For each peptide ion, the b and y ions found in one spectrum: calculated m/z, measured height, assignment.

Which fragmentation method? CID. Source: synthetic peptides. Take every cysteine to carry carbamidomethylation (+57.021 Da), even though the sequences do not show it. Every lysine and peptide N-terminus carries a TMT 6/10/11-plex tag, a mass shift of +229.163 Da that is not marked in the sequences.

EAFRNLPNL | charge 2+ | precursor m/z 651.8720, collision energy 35
  246.145/2 <y2>
  343.198/23 <y3>
  359.213/15 <b1>
  367.213/12 <b4++>
  424.235/27 <b5++>
  430.250/8 <b2>
  456.282/3 <y4>
  472.769/4 <y8++>
  480.777/12 <b6++>
  529.303/16 <b7++>
  570.325/1 <y5>
  577.318/11 <b3>
  586.325/100 <b8++>
  726.426/3 <y6>
  733.419/5 <b4>
  847.462/5 <b5>
  873.494/7 <y7>
  944.531/43 <y8>
  960.546/15 <b6>

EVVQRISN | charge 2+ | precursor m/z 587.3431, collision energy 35
  220.093/6 <y2>
  333.177/2 <y3>
  359.213/36 <b1>
  421.258/51 <b5++>
  458.281/32 <b2>
  477.800/25 <b6++>
  489.278/9 <y4>
  521.316/79 <b7++>
  557.350/100 <b3>
  617.337/25 <y5>
  685.408/23 <b4>
  716.405/19 <y6>
  815.473/28 <y7>
  841.509/2 <b5>
  954.593/4 <b6>

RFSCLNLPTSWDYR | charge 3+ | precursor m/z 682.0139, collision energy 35
  338.182/28 <y2>
  447.247/1 <b5++>
  462.714/3 <y7++>
  504.268/11 <b6++>
  519.256/1 <y8++>
  560.810/16 <b7++>
  609.337/2 <b8++>
  620.372/2 <b3>
  632.820/2 <y10++>
  639.289/7 <y4>
  703.377/2 <b10++>
  726.321/2 <y5>
  827.368/2 <y6>
  853.930/100 <b12++>
  893.486/1 <b5>
  924.421/14 <y7>
  935.461/3 <b13++>
  1007.529/2 <b6>
  1037.505/1 <y8>
  1120.614/4 <b7>